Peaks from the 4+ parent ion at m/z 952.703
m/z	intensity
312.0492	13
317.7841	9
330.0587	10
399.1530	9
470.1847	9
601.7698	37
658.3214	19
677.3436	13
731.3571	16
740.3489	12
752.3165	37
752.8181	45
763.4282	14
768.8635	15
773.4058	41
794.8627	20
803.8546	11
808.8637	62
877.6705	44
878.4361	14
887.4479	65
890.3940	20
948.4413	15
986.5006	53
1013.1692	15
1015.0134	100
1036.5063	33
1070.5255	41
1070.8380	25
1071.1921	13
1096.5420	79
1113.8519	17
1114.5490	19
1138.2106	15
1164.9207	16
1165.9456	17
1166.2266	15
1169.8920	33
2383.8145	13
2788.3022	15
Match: DDAPAMTAGHHIGDNIYGPTPMPAVKPDRSFGDQTK (0.60) or something else (0.40)
Annotation:
y14++ 773.4058
y16++ 887.4479
y18++ 986.5006
y19++ 1015.0134
y20++ 1096.5420
y20+++ 731.3571
b4 399.1530
b5 470.1847
b15++ 752.3165
b16++ 808.8637
b17++ 890.3940
y16-H2O++ 878.4361
p-NH3++++ 948.4413
b15++ M+1 752.8181

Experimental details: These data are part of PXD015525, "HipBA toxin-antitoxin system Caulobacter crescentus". This one is from Caulobacter vibrioides NA1000. The study examines three hipBA toxin-antitoxin modules in Caulobacter crescentus and their role in antibiotic persistence and phosphorylation of aminoacyl-tRNA synthetases. These runs are an initial phosphoproteome of unstressed wild-type NA1000 in exponential growth, analysed as strong cation exchange fractions enriched for phosphopeptides. Cells lysed by pressure disruption, TCA/acetone protein precipitation, Lys-C/trypsin digestion, SCX fractionation, Fe-IMAC phosphopeptide enrichment; nano-LC C18 reversed phase, Q Exactive data-dependent MS/MS, positive mode. Conditions of this sample: strain: NA1000; material: cells; genotype: wild type; time: exponential phase; medium: PYE; extract: SCX fraction, IMAC phosphopeptide enrichment. Protease: trypsin. Instrument: Q Exactive, HCD.